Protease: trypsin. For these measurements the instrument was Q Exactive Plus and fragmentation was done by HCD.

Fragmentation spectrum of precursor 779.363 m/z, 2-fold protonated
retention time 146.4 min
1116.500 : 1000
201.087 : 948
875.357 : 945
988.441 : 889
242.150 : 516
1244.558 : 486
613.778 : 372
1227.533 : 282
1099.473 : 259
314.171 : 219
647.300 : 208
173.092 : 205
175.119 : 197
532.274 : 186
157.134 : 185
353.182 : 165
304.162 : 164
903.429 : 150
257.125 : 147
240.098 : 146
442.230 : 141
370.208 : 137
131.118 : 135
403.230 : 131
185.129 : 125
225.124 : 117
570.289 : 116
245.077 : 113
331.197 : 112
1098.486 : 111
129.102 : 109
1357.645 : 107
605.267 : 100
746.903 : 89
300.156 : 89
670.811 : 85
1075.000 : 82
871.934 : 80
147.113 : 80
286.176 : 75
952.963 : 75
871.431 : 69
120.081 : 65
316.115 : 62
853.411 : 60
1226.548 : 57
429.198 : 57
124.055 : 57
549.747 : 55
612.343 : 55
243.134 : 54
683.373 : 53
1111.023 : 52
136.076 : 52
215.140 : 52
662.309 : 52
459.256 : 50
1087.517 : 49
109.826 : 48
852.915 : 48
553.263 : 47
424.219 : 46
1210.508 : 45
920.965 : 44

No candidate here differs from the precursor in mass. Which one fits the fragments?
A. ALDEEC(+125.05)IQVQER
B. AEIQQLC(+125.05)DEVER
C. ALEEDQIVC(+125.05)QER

(B)

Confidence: near certain, 99%
Peak labels:
175.119	y1
304.162	y2
403.230	y3
532.274	y4
647.300	y5
875.357	y6
988.441	y7
1116.500	y8
1244.558	y9
1357.645	y10
201.087	b2
314.171	b3
442.230	b4
570.289	b5
683.373	b6
1098.486	y8-H2O
1099.473	y8-NH3
549.747	y8-H2O^2
1226.548	y9-H2O
1227.533	y9-NH3
613.778	y9-H2O^2
670.811	y10-NH3^2
424.219	b4-H2O
553.263	b5-NH3
173.092	a2
286.176	a3
215.140	internal EI-CO
225.124	internal EI-H2O
242.150	internal IQ
243.134	internal EI
245.077	internal DE
257.125	internal QQ
370.208	internal IQQ